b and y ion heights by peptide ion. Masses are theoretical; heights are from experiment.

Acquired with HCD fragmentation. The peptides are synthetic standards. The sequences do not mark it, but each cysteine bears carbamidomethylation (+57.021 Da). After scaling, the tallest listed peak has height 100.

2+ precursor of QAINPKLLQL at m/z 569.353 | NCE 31
132.102	36% <y1>
200.103	68% <b2>
260.160	30% <y2>
313.187	44% <b3>
373.245	8% <y3>
427.230	13% <b4>
503.806	15% <b9(2+)>
614.424	17% <y5>
711.476	100% <y6>
765.462	9% <b7>
825.519	48% <y7>
878.546	28% <b8>
938.603	33% <y8>
1006.604	7% <b9>
1009.640	8% <y9>

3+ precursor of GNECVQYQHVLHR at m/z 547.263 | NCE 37
172.072	74% <b2>
175.119	82% <y1>
301.114	57% <b3>
312.178	57% <y2>
331.198	39% <y5(2+)>
395.228	5% <y6(2+)>
425.262	100% <y3>
461.145	2% <b4>
476.759	37% <y7(2+)>
524.330	78% <y4>
540.789	24% <y8(2+)>
590.323	35% <y9(2+)>
661.389	98% <y5>
670.338	16% <y10(2+)>
734.859	4% <y11(2+)>
789.448	46% <y6>
952.511	54% <y7>
1080.570	24% <y8>
1179.638	6% <y9>

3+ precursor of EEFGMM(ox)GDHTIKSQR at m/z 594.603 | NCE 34
175.119	18% <y1>
259.092	34% <b2>
259.656	2% <y4(2+)>
303.178	5% <y2>
366.722	3% <y6(2+)>
390.210	27% <y3>
435.251	36% <y7(2+)>
492.765	3% <y8(2+)>
518.305	46% <y4>
521.275	48% <y9(2+)>
576.210	2% <b10(2+)>
594.793	91% <y10(2+)>
631.389	34% <y5>
660.313	34% <y11(2+)>
688.824	100% <y12(2+)>
732.436	40% <y6>
762.358	51% <y13(2+)>
826.880	2% <y14(2+)>
869.495	25% <y7>
984.522	3% <y8>
1041.544	16% <y9>